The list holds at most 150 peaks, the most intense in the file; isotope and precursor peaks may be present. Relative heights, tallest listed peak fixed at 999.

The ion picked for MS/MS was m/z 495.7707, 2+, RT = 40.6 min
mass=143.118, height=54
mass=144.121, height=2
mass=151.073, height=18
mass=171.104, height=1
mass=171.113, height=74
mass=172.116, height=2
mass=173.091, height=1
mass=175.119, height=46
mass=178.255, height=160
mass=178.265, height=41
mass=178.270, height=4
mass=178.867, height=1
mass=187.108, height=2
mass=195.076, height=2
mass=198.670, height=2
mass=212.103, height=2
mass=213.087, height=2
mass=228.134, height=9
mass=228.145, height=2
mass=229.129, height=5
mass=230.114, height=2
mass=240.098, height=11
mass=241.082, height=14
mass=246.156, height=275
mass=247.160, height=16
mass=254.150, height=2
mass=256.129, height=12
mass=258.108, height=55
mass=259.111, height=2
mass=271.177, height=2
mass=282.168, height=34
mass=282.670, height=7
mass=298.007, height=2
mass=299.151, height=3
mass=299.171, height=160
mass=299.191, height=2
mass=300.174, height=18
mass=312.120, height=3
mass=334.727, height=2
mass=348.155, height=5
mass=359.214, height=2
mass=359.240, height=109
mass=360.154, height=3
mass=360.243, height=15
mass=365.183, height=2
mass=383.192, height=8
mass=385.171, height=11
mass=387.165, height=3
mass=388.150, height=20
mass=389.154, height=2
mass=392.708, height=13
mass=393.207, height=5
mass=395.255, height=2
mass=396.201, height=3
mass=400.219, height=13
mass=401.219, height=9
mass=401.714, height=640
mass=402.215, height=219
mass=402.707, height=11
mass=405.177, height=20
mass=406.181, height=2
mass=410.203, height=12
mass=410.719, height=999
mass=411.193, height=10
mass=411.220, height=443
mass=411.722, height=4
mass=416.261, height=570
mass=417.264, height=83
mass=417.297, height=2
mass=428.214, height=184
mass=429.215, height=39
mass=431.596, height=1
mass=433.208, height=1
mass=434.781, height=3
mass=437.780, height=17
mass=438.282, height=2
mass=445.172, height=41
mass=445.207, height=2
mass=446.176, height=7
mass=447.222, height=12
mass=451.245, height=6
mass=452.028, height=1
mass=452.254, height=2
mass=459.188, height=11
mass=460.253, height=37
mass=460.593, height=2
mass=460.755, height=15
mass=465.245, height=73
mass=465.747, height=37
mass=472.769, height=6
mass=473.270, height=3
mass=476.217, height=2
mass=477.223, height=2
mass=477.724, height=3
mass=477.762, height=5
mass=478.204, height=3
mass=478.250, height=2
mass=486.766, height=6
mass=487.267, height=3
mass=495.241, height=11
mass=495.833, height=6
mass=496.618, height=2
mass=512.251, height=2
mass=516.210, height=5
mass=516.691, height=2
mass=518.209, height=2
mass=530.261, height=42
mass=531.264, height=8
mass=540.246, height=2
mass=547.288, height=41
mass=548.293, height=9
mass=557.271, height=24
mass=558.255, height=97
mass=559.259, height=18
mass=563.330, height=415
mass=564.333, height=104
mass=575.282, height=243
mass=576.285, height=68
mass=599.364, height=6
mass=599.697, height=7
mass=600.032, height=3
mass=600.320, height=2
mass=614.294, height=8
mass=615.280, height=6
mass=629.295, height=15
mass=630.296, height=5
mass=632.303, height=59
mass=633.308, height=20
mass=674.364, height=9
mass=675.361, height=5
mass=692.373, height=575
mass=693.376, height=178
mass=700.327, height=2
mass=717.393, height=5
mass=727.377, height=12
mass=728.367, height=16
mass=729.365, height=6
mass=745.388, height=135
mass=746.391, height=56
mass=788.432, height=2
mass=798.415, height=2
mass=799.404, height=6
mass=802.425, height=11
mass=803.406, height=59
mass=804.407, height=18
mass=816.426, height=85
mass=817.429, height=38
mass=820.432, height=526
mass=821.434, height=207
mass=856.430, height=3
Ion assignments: 175.119 [y1 +R], 246.156 [y2 +A], 359.240 [y3 +L], 416.261 [y4 +G], 563.330 [y5 +F], 282.168 [y5++], 692.373 [y6 +E], 820.432 [y7 +Q], 410.719 [y7++], 460.253 [y8++ +V], 171.113 [b2 +AV], 299.171 [b3 +Q], 428.214 [b4 +E], 575.282 [b5 +F], 632.303 [b6 +G], 745.388 [b7 +L], 816.426 [b8 +A], 228.145 [y2-H2O], 229.129 [y2-NH3], 674.364 [y6-H2O], 802.425 [y7-H2O], 803.406 [y7-NH3], 401.714 [y7-H2O++], 451.245 [y8-H2O++], 410.203 [b4-H2O], 557.271 [b5-H2O], 558.255 [b5-NH3], 614.294 [b6-H2O], 615.280 [b6-NH3], 727.377 [b7-H2O], 728.367 [b7-NH3], 798.415 [b8-H2O], 799.404 [b8-NH3], 143.118 [a2], 271.177 [a3], 400.219 [a4], 547.288 [a5], 717.393 [a7], 788.432 [a8], 486.766 [precursor-H2O++], 228.134 [int(VQ)], 230.114 [int(QE-CO)], 240.098 [int(QE-H2O)], 258.108 [int(QE)], 387.165 [int(QEF-H2O)], 405.177 [int(QEF)], 447.222 [int(EFGL)], 144.121 [a2 iso1], 172.116 [b2 iso1], 247.160 [y2 iso1], 259.111 [int(QE) iso1], 282.670 [y5++ iso1], 300.174 [b3 iso1], 360.243 [y3 iso1], 402.215 [y7-H2O++ iso1], 406.181 [int(QEF) iso1], 411.220 [y7++ iso1], 411.722 [y7++ iso2], 417.264 [y4 iso1], 429.215 [b4 iso1], 460.755 [y8++ iso1], 487.267 [precursor-H2O++ iso1], 548.293 [a5 iso1], 559.259 [b5-NH3 iso1], 564.333 [y5 iso1], 576.285 [b5 iso1], 633.308 [b6 iso1], 693.376 [y6 iso1], 729.365 [b7-NH3 iso1], 746.391 [b7 iso1], 804.407 [y7-NH3 iso1], 817.429 [b8 iso1], 821.434 [y7 iso1]
Peptide: AVQEFGLAR
Estimated probability: 99%
Mass error: -2.6 ppm
Bonds covered: 8 of 8
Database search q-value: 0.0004
Species: Homo sapiens
Observed mass: 989.527 Da

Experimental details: The sample originates from Homo sapiens. Note that the peptides were measured with no protease digestion. Mass spectrometer Orbitrap Fusion Lumos, fragmentation CID.